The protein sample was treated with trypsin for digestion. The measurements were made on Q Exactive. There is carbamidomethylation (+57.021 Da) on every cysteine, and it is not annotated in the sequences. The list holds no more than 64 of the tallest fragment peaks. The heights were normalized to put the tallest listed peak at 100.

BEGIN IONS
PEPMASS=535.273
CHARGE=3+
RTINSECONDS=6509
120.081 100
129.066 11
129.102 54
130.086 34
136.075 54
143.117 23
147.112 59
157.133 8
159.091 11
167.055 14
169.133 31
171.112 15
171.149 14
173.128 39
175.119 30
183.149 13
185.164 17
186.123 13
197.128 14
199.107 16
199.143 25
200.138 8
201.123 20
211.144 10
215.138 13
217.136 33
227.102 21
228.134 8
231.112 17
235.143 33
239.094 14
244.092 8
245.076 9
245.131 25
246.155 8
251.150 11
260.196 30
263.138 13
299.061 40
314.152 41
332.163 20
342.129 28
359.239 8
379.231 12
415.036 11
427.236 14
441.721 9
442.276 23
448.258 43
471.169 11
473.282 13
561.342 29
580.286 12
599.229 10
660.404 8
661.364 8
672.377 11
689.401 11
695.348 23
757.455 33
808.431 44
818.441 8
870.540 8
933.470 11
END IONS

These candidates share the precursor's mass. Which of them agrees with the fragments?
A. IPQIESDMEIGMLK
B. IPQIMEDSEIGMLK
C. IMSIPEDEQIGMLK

Option C.

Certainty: high
Peaks accounted for: y1 147.112 | y2 260.196 | y4 448.258 | y5 561.342 | y6 689.401 | y7 818.441 | y8 933.470 | y10++ 580.286 | b2 245.131 | b3 332.163 | y1-H2O 129.102 | y1-NH3 130.086 | y6-NH3 672.377 | b3-H2O 314.152 | b4-H2O 427.236 | a2 217.136 | PED internal 342.129 | PEDE internal 471.169 | PEDEQ internal 599.229